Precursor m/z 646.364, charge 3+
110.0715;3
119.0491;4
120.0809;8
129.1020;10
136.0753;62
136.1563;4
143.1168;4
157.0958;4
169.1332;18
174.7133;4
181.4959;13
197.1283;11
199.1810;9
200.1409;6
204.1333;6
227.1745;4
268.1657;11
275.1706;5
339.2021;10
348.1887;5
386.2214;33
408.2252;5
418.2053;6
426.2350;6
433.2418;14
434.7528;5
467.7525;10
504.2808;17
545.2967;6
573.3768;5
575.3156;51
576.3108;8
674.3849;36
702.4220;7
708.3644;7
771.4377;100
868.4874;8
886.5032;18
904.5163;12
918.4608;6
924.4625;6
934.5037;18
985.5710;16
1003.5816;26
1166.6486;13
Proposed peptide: AKLFLETTVYPVAASAAGK
How sure: 0.99
Modified residues: none
Formula: C90H145N21O26
Calculated mass: 1936.0670 Da
Share of listed intensity explained: 83%
Cleavages seen: 12 of 18
From protein: Transmembrane protein (TGME49_313080, A0A125YIQ9)
Identified fragments: 771.4377 is y_9; 136.0753 is imm(Y); 575.3156 is y_7; 674.3849 is y_8; 386.2214 is y_9^2; 1003.5816 is b_9; 886.5032 is b_8-H2O; 934.5037 is y_10; 169.1332 is internal PV-CO; 504.2808 is y_6; 985.5710 is b_9-H2O; 433.2418 is y_5; 1166.6486 is b_10; 904.5163 is b_8; 197.1283 is internal PV; 268.1657 is internal PVA; 467.7525 is y_10^2; 129.1020 is y_1-H2O; 339.2021 is internal PVAA; 120.0809 is imm(F); 702.4220 is b_6; 426.2350 is internal PVAAS; 204.1333 is y_2; 200.1409 is b_2; 275.1706 is y_3; 573.3768 is b_5

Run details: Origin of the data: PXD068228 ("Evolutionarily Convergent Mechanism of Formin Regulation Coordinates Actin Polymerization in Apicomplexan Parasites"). The sample is from Toxoplasma gondii ME49. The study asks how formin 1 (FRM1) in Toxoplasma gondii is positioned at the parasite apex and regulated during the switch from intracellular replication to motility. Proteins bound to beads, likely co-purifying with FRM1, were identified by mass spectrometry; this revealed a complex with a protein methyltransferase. Experimental condition: strain: ME49; extract: in-gel tryptic digest. Digested with trypsin. Measurements were performed with Orbitrap Eclipse as the instrument.